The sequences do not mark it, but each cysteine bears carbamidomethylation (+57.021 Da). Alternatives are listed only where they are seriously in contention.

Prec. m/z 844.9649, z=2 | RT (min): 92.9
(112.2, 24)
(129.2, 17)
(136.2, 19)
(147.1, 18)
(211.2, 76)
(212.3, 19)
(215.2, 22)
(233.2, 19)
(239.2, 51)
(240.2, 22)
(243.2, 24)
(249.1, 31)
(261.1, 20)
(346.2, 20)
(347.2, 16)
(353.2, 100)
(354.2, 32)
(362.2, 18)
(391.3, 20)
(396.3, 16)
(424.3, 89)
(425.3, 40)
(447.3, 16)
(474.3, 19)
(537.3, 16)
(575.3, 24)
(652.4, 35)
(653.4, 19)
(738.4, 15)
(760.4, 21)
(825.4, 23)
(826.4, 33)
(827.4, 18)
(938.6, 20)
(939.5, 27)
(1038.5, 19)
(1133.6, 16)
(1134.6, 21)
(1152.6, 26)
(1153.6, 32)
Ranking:
* (+26)-VLNAIDVLSYTQAQK	high
Error: +0.5 ppm | Matched intensity: 59% | Bonds covered: 12 of 14 | Neutral mass: 1687.915 Da
Matched peaks: y1 = 147.1, y3 = 346.2, y4 = 474.3, y5 = 575.3, y6 = 738.4, y7 = 825.4, y8 = 938.6, y10 = 1152.6, b2 = 239.2, b3 = 353.2, b4 = 424.3, b5 = 537.3, b6 = 652.4, y1-H2O = 129.2, y10-H2O = 1134.6, a2 = 211.2, a4 = 396.3, imm(Y) = 136.2, b3 M+1 = 354.2, b6 M+1 = 653.4

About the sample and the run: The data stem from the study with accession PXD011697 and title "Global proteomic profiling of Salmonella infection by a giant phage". Sample conditions: organism: Salmonella enterica serovar Typhimurium; material: cells; medium: M9CA medium with glucose. The proteins had been digested by trypsin. The instrument in this experiment was Orbitrap Fusion Lumos. Fragment masses are of low resolution, good to about 0.5 m/z.